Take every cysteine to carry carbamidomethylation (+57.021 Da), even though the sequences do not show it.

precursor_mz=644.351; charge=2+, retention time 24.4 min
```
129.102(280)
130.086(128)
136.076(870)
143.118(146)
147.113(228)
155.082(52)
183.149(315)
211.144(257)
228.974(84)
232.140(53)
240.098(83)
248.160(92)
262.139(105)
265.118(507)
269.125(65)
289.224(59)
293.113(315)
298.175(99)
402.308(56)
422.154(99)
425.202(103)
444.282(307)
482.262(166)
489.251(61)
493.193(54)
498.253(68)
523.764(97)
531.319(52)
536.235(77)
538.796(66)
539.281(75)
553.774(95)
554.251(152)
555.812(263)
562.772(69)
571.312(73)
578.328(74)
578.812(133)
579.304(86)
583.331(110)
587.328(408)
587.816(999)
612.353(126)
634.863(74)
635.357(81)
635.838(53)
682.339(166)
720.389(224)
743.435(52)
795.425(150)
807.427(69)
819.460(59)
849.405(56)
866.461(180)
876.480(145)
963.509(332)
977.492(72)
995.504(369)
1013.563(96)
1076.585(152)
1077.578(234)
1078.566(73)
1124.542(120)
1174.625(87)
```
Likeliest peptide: IPGNVM(ox)EEIK(me)K
Confidence: high, 90%
Other possibilities: none found
Theoretical neutral mass: 1286.6904 Da
Explained intensity: 33%
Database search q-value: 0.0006
Neutral mass: 1286.687 Da
Order not fixed by the main ion series: G3-V5, M6-E8
Annotation: {"y1-H2O": 129.102, "y1-NH3": 130.086, "y1": 147.113, "a2": 183.149, "b2": 211.144, "internal PGN": 269.125, "y2": 289.224, "y3": 402.308, "y9 2+": 539.281, "y10-CH4SO 2+": 555.812, "y10-H2O 2+": 578.812, "y10-NH3 2+": 579.304, "y10 2+": 587.816, "p-CH4SO 2+": 612.353, "p-NH3 2+": 635.838, "y6-CH4SO": 743.435, "y6": 807.427, "y9-CH4SO": 1013.563, "y10": 1174.625}

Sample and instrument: Sample conditions: organism: Metallosphaera javensis; material: whole cells; treatment: none (host monoculture). Digestion was done with trypsin. Instrument = Orbitrap Exploris 480; fragmentation = HCD.